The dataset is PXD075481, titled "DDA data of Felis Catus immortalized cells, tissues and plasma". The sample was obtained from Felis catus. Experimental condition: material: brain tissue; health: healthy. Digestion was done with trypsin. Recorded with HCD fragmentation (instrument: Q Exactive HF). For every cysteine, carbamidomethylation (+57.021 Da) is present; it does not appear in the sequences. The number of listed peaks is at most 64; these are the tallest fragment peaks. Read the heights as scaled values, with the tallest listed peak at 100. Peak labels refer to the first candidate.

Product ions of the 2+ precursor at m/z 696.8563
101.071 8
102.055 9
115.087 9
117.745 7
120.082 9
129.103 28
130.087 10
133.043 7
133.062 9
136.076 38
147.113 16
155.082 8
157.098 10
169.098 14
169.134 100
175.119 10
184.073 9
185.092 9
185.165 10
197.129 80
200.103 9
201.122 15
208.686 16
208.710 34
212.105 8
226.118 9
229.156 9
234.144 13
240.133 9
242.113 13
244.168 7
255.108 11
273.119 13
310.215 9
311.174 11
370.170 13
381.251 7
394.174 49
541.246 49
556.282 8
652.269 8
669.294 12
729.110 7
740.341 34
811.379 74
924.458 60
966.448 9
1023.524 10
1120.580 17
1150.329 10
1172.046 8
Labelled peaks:
ion	m/z
imm Q	101.07
imm F	120.08
y1-H2O	129.10
y1-NH3	130.09
imm C(cam)	133.04
y1	147.11
int(PV-CO)	169.13
int(PV)	197.13
int(AQ)	200.10
y2	234.14
b3-H2O	255.11
b3	273.12
b4	370.17
int(PVIA)	381.25
y3	394.17
y4	541.25
y5-NH3	652.27
y5	669.29
y6	740.34
y7	811.38
y8	924.46
y9	1023.52
y10	1120.58
Match: ASNPVIAAQFCSK
Posterior probability: 0.99
Close rivals: none
Precursor mass error: +8.1 ppm; Intensity explained: 66%; Backbone bonds with an ion: 10 of 12; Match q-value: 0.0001; From protein: FERM domain-containing protein (EPB41L4B, A0ABI7WJD4); Species: Felis catus; Stretches of unproven order: A1-N3